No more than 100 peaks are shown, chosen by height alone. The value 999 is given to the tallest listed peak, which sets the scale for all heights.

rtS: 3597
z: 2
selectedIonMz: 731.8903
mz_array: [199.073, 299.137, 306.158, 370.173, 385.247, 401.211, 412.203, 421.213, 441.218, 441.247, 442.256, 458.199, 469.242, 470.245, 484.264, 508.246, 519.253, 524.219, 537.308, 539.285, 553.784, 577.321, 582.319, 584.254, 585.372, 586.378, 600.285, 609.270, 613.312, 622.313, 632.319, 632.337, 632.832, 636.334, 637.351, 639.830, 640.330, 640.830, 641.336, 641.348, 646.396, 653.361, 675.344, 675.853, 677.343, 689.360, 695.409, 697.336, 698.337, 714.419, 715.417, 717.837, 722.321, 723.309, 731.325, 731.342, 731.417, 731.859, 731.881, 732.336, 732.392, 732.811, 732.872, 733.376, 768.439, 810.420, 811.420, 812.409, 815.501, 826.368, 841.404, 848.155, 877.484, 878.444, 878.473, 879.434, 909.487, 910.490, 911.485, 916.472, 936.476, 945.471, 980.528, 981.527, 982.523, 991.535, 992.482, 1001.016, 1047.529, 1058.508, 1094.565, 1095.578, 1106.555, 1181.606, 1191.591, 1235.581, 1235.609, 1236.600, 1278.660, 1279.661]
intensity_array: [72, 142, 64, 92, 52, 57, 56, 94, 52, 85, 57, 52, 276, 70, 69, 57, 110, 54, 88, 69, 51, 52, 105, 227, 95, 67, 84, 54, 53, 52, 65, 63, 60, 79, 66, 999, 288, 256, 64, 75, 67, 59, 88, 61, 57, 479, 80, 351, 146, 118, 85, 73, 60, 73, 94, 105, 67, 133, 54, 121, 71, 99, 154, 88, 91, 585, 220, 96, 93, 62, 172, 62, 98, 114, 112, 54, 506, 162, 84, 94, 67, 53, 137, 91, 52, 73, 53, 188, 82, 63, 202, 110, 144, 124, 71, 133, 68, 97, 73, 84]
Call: LAPSNAVIIYDMR
Confidence in the match: very high, 99%
Theoretical neutral mass: 1461.7650 Da | Precursor mass error: +0.7 ppm | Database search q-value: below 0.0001 | Measured neutral mass: 1461.766 Da
Labelled peaks:
  306.158 y2
  584.254 y4
  697.336 y5
  810.420 y6
  909.487 y7
  980.528 y8
  1094.565 y9
  1181.606 y10
  1278.660 y11
  639.830 y11++
  675.344 y12++
  653.361 b7
  539.285 y9-NH3++
  636.334 b7-NH3
  299.137 PSN internal
  370.173 APSN internal
  469.242 PSNAV internal
  470.245 PSNAV internal M+1
  640.330 y11++ M+1
  640.830 y11++ M+2
  641.336 y11++ M+3
  698.337 y5 M+1
  811.420 y6 M+1
  910.490 y7 M+1
  981.527 y8 M+1
  982.523 y8 M+2
  1095.578 y9 M+1
  1279.661 y11 M+1

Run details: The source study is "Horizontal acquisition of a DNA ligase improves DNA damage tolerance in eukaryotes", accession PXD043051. The sample material stems from Adineta vaga. Experimental condition: material: whole animal soluble protein extract. Digestion: trypsin. Acquisition was done on timsTOF Pro.